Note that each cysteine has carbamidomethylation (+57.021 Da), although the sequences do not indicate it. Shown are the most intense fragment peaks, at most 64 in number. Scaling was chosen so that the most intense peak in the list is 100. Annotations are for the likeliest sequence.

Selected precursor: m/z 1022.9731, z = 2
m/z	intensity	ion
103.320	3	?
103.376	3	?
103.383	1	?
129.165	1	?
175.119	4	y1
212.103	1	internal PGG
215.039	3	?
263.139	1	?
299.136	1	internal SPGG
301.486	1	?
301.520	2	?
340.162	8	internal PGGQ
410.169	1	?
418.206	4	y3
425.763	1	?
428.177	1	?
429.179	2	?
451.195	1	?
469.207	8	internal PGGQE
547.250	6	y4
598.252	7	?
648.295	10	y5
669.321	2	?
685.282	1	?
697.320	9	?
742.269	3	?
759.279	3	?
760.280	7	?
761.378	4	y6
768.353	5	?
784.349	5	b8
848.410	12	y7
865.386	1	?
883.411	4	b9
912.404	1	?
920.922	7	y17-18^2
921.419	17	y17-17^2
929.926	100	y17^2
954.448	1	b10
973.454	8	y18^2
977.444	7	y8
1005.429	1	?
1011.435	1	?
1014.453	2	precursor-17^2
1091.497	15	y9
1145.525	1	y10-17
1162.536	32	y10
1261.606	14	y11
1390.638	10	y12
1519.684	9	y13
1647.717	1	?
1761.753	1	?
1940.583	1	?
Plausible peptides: {"VSPGGQEEVANESLTENER": "firm, 99%"}
Precursor mass error: -1.4 ppm
Share of listed intensity explained: 81%
From protein: AT-rich interactive domain-containing protein 4A (ARID4A, A0A8V0Z0L9)
Observed mass: 2043.932 Da

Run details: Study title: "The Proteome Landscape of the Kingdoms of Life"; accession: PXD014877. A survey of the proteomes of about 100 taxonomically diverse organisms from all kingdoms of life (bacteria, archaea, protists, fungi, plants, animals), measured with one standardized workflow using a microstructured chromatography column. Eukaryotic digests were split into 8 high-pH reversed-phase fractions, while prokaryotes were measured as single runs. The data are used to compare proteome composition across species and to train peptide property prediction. Experimental condition: organism: Gallus gallus; fraction: high-pH fraction 7. Cleavage enzyme: trypsin. Instrument: Q Exactive (fragmentation by HCD).